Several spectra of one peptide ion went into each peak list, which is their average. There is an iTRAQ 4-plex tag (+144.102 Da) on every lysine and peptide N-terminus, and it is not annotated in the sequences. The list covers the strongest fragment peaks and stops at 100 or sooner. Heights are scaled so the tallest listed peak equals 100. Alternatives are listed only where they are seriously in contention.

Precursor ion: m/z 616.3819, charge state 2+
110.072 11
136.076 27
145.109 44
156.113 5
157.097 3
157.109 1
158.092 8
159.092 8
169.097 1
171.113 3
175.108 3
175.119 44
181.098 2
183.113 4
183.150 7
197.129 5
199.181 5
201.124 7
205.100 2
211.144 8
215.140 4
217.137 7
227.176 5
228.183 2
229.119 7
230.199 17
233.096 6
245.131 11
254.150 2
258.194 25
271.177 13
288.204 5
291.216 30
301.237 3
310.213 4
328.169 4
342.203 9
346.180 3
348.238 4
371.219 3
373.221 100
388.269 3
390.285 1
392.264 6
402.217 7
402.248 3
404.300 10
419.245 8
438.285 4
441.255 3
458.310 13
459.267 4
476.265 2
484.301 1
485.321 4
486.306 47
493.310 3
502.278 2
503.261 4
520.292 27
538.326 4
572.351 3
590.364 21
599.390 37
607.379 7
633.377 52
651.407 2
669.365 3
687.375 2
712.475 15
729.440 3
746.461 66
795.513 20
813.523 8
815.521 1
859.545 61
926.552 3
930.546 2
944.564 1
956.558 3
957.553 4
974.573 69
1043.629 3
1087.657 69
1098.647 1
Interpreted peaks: cleaved tag 145.109 | y1-H2O 157.109 | y1-NH3 158.092 | y1 175.119 | int. LT-H2O 197.129 | int. IL-CO 199.181 | int. DI-CO 201.124 | int. TM-CO 205.100 | int. LT 215.140 | int. MI-CO 217.137 | int. IL 227.176 | int. IL iso1 228.183 | int. DI 229.119 | a1 230.199 | int. TM 233.096 | int. MI 245.131 | b1 258.194 | y2-NH3 271.177 | y2 288.204 | int. LTM-H2O 328.169 | int. DIL 342.203 | int. LTM 346.180 | b2 373.221 | y3-NH3 402.217 | y3 419.245 | a3 458.310 | int. LLTM 459.267 | b3 486.306 | y4-H2O 502.278 | y4-NH3 503.261 | y4 520.292 | b4 599.390 | prec-H2O 2+ 607.379 | y5 633.377 | b5 712.475 | y6-NH3 729.440 | y6 746.461 | b6-H2O 795.513 | b6 813.523 | y7 859.545 | b7-H2O 926.552 | b7 944.564 | y8-H2O 956.558 | y8-NH3 957.553 | y8 974.573
Possible sequences:
- LDILLTMIR | 99%
Cleavages seen: 8 of 8
Residues whose order the peaks leave open: none

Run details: Species sampled: Plasmodium falciparum. Fragmented by HCD.